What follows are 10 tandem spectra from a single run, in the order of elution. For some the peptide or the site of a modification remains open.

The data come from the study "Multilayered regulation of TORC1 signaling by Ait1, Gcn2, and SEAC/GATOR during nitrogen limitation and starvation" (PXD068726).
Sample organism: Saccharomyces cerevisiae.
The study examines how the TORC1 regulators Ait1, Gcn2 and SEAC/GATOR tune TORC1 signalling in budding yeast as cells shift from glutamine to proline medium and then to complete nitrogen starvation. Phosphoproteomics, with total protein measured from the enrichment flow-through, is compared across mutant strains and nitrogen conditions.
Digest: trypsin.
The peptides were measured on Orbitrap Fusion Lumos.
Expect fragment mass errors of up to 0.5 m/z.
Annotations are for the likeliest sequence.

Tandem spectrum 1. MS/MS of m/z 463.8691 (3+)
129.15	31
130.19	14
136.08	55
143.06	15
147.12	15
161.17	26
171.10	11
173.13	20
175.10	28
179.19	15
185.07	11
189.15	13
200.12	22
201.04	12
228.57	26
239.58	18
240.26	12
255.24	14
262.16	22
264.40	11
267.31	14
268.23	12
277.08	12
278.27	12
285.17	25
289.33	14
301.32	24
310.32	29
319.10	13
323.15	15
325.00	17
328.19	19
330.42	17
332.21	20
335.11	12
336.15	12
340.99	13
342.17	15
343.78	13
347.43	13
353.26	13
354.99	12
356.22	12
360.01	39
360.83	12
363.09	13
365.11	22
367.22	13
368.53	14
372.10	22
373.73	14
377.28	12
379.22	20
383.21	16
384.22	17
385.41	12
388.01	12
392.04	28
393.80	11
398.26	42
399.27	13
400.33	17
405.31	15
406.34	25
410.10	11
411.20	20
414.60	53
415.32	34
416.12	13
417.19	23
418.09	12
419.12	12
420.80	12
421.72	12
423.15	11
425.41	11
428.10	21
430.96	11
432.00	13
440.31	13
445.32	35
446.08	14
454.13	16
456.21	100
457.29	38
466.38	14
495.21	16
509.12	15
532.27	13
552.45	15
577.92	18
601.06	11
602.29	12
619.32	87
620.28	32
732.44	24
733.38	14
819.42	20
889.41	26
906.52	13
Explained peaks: y1 +R = 175.10 | y2 +S = 262.16 | y4 +GH = 456.21 | y5 +Y = 619.32 | y6 +I = 732.44 | y7 +S = 819.42 | y8 +S = 906.52 | b2 +TS = 189.15 | y5-NH3 = 602.29 | b2-H2O = 171.10 | Imm-Y = 136.08 | y4 13C = 457.29 | y5 13C = 620.28 | y6 13C = 733.38
First choice: TSS(ph)QSSIYGHSR
Conf.: fair, 75%
Other possibilities: TS(ph)SQSSIYGHSR (speculative, 10%); T(ph)SSQSSIYGHSR (speculative, 5%)
Too few site-determining ions to place the modification firmly.
Taxon: Saccharomyces cerevisiae; Observed mass: 1388.585 Da

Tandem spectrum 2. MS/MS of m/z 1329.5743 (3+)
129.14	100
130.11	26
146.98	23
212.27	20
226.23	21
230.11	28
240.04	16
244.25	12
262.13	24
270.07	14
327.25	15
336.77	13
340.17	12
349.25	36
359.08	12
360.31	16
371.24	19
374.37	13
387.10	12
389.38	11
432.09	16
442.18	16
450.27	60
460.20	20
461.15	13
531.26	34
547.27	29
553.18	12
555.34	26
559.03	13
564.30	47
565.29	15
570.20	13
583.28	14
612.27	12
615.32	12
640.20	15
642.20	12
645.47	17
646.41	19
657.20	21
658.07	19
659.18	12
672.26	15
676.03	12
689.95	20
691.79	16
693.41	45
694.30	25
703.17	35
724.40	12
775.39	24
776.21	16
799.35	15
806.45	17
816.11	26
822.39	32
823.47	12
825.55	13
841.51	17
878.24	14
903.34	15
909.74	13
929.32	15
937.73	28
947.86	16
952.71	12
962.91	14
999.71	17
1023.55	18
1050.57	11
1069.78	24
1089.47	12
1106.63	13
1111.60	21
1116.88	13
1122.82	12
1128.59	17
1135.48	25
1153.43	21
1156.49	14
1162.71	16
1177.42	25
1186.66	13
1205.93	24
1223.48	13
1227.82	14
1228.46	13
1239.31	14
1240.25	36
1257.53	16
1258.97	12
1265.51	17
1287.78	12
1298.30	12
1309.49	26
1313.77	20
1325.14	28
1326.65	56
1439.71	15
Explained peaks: y2 +DK = 262.13 | y3 +S = 349.25 | y4 +T = 450.27 | y5 +N = 564.30 | y6 +E = 693.41 | y7 +E = 822.39 | y9 +NS = 1023.55 | y12 +SSE = 1326.65 | y13 +I = 1439.71 | y22^2 = 1227.82 | b5 = 531.26 | b6 +D = 646.41 | b7 +E = 775.39 | y1-H2O = 129.14 | y5-NH3 = 547.27 | y10-NH3 = 1135.48 | y5 13C = 565.29 | y6 13C = 694.30 | y7 13C = 823.47
First choice: VSTKDDEQSNEDNATANNQKDENISSENSEENTSDK
Conf.: firm, 99%
Other possibilities: nothing close
Molecular formula: C153H244N48O77; Matched intensity: 32%; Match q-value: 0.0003; Taxon: Saccharomyces cerevisiae; Observed mass: 3985.701 Da

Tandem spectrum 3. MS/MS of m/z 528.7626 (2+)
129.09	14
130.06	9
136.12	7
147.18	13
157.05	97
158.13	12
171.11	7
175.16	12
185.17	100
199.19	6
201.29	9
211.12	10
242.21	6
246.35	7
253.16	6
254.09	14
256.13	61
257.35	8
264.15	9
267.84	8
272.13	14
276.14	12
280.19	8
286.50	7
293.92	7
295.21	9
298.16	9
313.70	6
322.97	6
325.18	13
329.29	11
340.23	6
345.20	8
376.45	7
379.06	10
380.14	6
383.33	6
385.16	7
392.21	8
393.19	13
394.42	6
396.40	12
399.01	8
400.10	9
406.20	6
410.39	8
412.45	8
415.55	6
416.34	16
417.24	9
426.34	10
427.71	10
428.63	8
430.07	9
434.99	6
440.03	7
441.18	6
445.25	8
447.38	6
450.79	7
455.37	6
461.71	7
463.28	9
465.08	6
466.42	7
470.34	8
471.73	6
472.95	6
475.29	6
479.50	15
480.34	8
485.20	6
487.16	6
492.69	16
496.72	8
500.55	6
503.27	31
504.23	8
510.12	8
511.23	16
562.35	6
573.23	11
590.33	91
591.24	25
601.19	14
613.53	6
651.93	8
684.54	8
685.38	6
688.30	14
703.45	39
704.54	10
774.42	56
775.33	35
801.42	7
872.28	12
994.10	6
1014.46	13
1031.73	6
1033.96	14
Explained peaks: y1 +R = 175.16 | y2 +T = 276.14 | y5 +SAS(ph) = 601.19 | y6 +S = 688.30 | y7 +L = 801.42 | y8 +A = 872.28 | b2 +AL = 185.17 | b3 +A = 256.13 | y3-H3PO4 = 345.20 | y5-H3PO4 = 503.27 | y6-H3PO4 = 590.33 | y7-H3PO4 = 703.45 | y8-H3PO4 = 774.42 | a2 = 157.05 | y5-H3PO4 13C = 504.23 | y6-H3PO4 13C = 591.24 | y7-H3PO4 13C = 704.54 | y8-H3PO4 13C = 775.33
First choice: ALALSSAS(ph)TR
Conf.: fair, 75%
Other possibilities: ALALSSAST(ph)R (speculative, 15%); ALALSS(ph)ASTR (speculative, 10%)
Too few site-determining ions to place the modification firmly.
Taxon: Saccharomyces cerevisiae; Observed mass: 1055.511 Da

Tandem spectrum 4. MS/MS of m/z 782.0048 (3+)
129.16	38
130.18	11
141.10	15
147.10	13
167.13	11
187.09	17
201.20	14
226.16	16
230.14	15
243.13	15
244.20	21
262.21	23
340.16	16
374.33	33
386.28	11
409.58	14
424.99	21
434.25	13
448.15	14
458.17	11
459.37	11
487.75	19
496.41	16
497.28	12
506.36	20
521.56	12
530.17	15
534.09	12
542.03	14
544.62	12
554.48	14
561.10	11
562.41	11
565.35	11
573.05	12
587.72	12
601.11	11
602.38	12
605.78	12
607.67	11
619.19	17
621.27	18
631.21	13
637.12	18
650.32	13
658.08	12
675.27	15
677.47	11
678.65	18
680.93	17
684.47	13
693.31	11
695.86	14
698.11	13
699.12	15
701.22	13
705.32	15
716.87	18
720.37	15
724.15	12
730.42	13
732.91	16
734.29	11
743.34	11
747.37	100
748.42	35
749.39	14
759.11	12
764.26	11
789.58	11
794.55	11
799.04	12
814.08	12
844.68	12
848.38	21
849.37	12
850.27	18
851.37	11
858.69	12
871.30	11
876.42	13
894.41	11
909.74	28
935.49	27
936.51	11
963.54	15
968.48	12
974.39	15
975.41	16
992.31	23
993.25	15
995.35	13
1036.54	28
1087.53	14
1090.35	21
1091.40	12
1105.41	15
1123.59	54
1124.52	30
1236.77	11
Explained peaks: y1 +K = 147.10 | y3 +MR = 434.25 | y5 +SE = 650.32 | y6 +P = 747.37 | y6^2 = 374.33 | y8 +ST = 935.49 | y9 +T = 1036.54 | y10 +S = 1123.59 | b2 +DK = 244.20 | b12^2 = 705.32 | y1-H2O = 129.16 | y6-NH3 = 730.42 | b2-H2O = 226.16 | b9-H2O = 1090.35 | b11-H3PO4^2 = 605.78 | y10^2 or b10-H3PO4^2 = 562.41 | y6 13C = 748.42 | y8 13C = 936.51 | y10 13C = 1124.52
First choice: DKDS(ph)NS(ph)SITISTSTPSEMRK
Conf.: speculative, 25%
Other possibilities: DKDSNSS(ph)IT(ph)ISTSTPSEMRK (speculative, 20%); DKDS(ph)NSSIT(ph)ISTSTPSEMRK (speculative, 15%); DKDSNS(ph)S(ph)ITISTSTPSEMRK (speculative, 15%); other (speculative, 25%)
Too few site-determining ions to place the modification firmly.
Observed mass: 2342.993 Da

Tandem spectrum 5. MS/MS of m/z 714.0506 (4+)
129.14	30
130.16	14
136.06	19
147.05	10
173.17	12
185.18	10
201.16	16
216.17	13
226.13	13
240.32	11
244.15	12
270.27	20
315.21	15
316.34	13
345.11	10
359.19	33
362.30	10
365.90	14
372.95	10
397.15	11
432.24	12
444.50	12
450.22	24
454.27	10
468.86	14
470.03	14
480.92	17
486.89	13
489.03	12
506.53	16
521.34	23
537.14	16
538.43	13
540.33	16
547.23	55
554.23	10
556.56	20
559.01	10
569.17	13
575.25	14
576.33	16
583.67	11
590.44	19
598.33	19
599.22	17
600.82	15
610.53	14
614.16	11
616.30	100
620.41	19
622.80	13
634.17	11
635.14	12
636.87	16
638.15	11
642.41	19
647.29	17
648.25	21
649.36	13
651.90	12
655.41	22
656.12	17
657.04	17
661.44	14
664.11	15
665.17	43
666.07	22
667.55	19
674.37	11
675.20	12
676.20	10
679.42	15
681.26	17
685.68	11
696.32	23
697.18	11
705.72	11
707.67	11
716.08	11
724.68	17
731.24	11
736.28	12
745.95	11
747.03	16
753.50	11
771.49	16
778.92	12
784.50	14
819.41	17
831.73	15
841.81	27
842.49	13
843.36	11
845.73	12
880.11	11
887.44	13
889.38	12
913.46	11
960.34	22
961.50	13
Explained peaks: y1 +K = 147.05 | y3 +PD = 359.19 | y14^2 = 841.81 | Imm-Y = 136.06
First choice: KYENGS(ph)PSDISFTYDTHNNDEPDK
Conf.: speculative, 30%
Other possibilities: KYENGSPS(ph)DISFTYDTHNNDEPDK (speculative, 25%); KYENGSPSDIS(ph)FTYDTHNNDEPDK (speculative, 15%); KYENGSPSDISFTYDT(ph)HNNDEPDK (speculative, 15%); other (speculative, 15%)
Too few site-determining ions to place the modification firmly.
Taxon: Saccharomyces cerevisiae; Observed mass: 2852.173 Da

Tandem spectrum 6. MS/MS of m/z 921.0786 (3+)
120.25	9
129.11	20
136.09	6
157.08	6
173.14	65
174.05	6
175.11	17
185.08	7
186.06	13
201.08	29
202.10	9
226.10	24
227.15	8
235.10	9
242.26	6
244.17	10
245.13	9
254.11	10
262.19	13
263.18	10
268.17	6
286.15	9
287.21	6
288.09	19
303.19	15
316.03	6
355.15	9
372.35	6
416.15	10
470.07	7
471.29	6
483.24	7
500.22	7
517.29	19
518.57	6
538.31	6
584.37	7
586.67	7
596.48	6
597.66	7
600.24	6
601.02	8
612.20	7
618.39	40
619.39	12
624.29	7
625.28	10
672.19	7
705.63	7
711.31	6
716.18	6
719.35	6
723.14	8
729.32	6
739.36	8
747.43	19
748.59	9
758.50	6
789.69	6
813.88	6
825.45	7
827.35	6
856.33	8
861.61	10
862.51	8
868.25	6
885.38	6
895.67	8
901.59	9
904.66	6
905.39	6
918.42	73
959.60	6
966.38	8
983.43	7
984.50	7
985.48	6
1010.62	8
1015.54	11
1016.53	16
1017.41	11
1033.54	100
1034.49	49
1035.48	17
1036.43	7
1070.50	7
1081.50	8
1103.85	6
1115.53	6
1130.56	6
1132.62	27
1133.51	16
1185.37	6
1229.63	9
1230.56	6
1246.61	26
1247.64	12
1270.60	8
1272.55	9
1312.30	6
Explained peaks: y1 +R = 175.11 | y2 +Q = 303.19 | y3 +L = 416.15 | y4 +T = 517.29 | y5 +T = 618.39 | y6 +E = 747.43 | y8 +GN = 918.42 | y9 +D = 1033.54 | y10 +V = 1132.62 | y11 +N = 1246.61 | b2 +SL = 201.08 | b3 +S = 288.09 | b13^2 = 758.50 | y1-H2O = 157.08 | y2-NH3 = 286.15 | y9-H2O = 1015.54 | y9-NH3 = 1016.53 | y10-NH3 = 1115.53 | y11-NH3 = 1229.63 | b6-NH3 = 625.28 | b7-H3PO4 = 711.31 | b8-H3PO4 = 825.45 | b8-H2O = 905.39 | b12-H3PO4 = 1270.60 | a2 = 173.14 | y5 13C = 619.39 | y6 13C = 748.59 | y9-NH3 13C = 1017.41 | y9 13C = 1034.49 | y10 13C = 1133.51 | y11-NH3 13C = 1230.56 | y11 13C = 1247.64
First choice: SLSPKES(ph)NSNEDFNVDGNETTLQR
Conf.: tentative, 50%
Other possibilities: SLS(ph)PKESNSNEDFNVDGNETTLQR (speculative, 35%); SLSPKESNS(ph)NEDFNVDGNETTLQR (speculative, 10%)
Too few site-determining ions to place the modification firmly.
Taxon: Saccharomyces cerevisiae; Observed mass: 2760.214 Da

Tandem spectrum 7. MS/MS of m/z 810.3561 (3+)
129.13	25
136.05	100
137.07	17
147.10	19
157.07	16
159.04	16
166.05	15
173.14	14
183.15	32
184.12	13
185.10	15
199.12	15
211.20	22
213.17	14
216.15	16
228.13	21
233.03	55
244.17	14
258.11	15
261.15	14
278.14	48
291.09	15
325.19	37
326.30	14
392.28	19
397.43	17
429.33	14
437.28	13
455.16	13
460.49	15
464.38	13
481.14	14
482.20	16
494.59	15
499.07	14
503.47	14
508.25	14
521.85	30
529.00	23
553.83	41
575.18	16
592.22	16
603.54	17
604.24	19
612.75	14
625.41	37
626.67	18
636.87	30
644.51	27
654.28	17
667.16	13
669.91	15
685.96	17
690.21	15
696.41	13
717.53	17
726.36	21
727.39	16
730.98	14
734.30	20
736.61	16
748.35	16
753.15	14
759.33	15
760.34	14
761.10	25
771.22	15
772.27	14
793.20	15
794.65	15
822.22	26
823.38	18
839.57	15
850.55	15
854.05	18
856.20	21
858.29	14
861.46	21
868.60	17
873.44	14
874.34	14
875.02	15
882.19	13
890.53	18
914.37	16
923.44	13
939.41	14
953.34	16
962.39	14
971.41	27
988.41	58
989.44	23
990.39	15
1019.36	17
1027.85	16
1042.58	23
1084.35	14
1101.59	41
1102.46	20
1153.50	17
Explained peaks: y1 +K = 147.10 | y3 +SG = 291.09 | y4 +T = 392.28 | y6 +DH = 644.51 | y7 +D = 759.33 | y9 +ND = 988.41 | y10 +L = 1101.59 | y17^2 = 914.37 | b2 +YN = 278.14 | y1-H2O = 129.13 | b2-NH3 = 261.15 | y13^2 or a7 = 748.35 | y18^2 or y9-NH3 = 971.41 | Imm-Y = 136.05 | y9 13C = 989.44 | y10 13C = 1102.46
First choice: YNPLNSSASNS(ph)LLNDDDHTSGK
Conf.: tentative, 55%
Other possibilities: YNPLNSSAS(ph)NSLLNDDDHTSGK (speculative, 20%); YNPLNSS(ph)ASNSLLNDDDHTSGK (speculative, 15%); YNPLNS(ph)SASNSLLNDDDHTSGK (speculative, 10%)
Too few site-determining ions to place the modification firmly.
Taxon: Saccharomyces cerevisiae; Observed mass: 2428.046 Da

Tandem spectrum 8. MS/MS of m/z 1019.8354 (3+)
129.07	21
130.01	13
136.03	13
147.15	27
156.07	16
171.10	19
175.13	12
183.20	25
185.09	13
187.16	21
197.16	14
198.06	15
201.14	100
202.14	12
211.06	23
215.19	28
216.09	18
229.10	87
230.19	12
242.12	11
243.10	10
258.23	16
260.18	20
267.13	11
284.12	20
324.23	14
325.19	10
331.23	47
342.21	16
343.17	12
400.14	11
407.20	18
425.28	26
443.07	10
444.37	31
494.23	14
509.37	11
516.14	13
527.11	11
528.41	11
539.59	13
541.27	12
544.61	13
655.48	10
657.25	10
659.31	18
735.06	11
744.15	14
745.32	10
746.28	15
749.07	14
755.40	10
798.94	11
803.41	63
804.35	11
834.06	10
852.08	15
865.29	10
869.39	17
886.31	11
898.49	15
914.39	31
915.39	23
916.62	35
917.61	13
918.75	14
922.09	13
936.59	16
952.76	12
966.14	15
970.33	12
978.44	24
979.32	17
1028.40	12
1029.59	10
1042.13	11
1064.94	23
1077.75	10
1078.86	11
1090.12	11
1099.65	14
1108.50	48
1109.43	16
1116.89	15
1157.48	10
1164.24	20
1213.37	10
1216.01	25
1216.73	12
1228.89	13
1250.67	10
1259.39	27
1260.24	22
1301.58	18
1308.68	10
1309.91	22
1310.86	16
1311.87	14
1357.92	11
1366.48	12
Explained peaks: y1 +K = 147.15 | y2 +L = 260.18 | y3 +A = 331.23 | y4 +I = 444.37 | y6 +SQ = 659.31 | y8 +GS = 803.41 | y9 +I = 916.62 | y10 +I = 1029.59 | y16^2 = 914.39 | b2 +EV = 229.10 | b3 +L = 342.21 | y1-H2O = 129.07 | y11-NH3 = 1099.65 | y21-H3PO4^2 = 1108.50 | b2-H2O = 211.06 | b3-H2O = 324.23 | b4-H2O = 425.28 | b18-H3PO4^2 = 966.14 | a2 = 201.14 | y8 13C = 804.35 | y9 13C = 917.61
First choice: EVLTSSQSGDNLRT(ph)DEESIIGSSQIALK
Conf.: tentative, 60%
Other possibilities: EVLTSSQSGDNLRTDEES(ph)IIGSSQIALK (speculative, 25%); EVLTSSQS(ph)GDNLRTDEESIIGSSQIALK (speculative, 10%)
Too few site-determining ions to place the modification firmly.
Taxon: Saccharomyces cerevisiae; Observed mass: 3056.484 Da

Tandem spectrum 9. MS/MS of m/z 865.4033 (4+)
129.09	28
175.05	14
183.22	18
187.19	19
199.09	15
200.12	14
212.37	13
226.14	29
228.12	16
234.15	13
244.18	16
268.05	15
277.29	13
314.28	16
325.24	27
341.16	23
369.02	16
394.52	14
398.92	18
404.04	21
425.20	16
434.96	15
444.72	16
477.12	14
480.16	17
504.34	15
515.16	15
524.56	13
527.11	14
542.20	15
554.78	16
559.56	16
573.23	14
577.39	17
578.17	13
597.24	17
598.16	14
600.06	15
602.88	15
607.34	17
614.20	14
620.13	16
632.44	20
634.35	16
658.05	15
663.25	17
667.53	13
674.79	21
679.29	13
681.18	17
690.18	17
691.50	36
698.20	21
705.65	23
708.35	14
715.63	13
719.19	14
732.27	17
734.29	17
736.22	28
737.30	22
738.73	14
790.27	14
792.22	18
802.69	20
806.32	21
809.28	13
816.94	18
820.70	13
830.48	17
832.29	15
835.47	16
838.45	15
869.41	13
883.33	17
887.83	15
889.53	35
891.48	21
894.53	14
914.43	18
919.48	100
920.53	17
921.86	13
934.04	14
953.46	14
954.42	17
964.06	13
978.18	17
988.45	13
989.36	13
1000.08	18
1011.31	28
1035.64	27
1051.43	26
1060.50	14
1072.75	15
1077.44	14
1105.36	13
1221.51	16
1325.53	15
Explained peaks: y2 +SK = 234.15 | y8 = 954.42 | y9 +P = 1051.43 | b2 +RS = 244.18 | b4 +FI = 504.34 | b7 +SNT = 806.32 | b8 +L = 919.48 | y4-H2O = 480.16 | y7-H3PO4 = 719.19 | b2-H2O = 226.14 | a1 or y1-H2O = 129.09 | b8 13C = 920.53
First choice: RSFISNTLPLNIDSASESDNFVPHM(ox)DGS(ph)PSK
Conf.: fair, 80%
Other possibilities: RSFISNTLPLNIDSASESDNFVPHM(ox)DGSPS(ph)K (speculative, 15%)
Too few site-determining ions to place the modification firmly.
Taxon: Saccharomyces cerevisiae; Observed mass: 3457.584 Da

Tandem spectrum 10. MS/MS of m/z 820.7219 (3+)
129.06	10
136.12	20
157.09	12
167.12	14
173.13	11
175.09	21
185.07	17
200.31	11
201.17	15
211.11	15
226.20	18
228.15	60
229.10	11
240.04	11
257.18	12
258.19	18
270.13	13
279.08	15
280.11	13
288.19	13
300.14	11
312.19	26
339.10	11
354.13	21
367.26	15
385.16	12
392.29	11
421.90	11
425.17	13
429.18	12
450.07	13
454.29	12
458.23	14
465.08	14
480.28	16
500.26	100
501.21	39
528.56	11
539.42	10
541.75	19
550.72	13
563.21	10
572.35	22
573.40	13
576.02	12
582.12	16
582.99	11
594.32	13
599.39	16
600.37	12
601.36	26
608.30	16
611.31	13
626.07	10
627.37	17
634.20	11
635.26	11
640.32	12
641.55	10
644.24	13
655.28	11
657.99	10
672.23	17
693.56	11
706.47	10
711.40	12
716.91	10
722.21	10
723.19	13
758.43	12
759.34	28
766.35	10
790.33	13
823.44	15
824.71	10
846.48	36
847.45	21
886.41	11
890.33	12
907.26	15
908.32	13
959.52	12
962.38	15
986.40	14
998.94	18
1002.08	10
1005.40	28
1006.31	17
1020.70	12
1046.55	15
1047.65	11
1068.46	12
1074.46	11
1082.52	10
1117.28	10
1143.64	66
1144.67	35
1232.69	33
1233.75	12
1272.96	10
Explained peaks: y4 = 500.26 | y5 +T = 601.36 | y7 +SA = 759.34 | y8 +S = 846.48 | y9 +L = 959.52 | y10 +S = 1046.55 | y11 +P = 1143.64 | y11^2 = 572.35 | b3 +S(ph)GS = 312.19 | b8 = 890.33 | b9 +D = 1005.40 | y2-H2O = 257.18 | y2-NH3 = 258.19 | b5-H3PO4 = 429.18 | a4 or y3-H2O = 385.16 | Imm-Y = 136.12 | y4 13C = 501.21 | y8 13C = 847.45 | b9 13C = 1006.31 | y10 13C = 1047.65 | y11 13C = 1144.67
First choice: S(ph)GSTNSLYDLAQPSLSSATPQQK
Conf.: speculative, 30%
Other possibilities: SGSTNS(ph)LYDLAQPSLSSATPQQK (speculative, 25%); SGS(ph)TNSLYDLAQPSLSSATPQQK (speculative, 20%); SGSTNSLY(ph)DLAQPSLSSATPQQK (speculative, 15%)
Too few site-determining ions to place the modification firmly.
Taxon: Saccharomyces cerevisiae; Observed mass: 2459.144 Da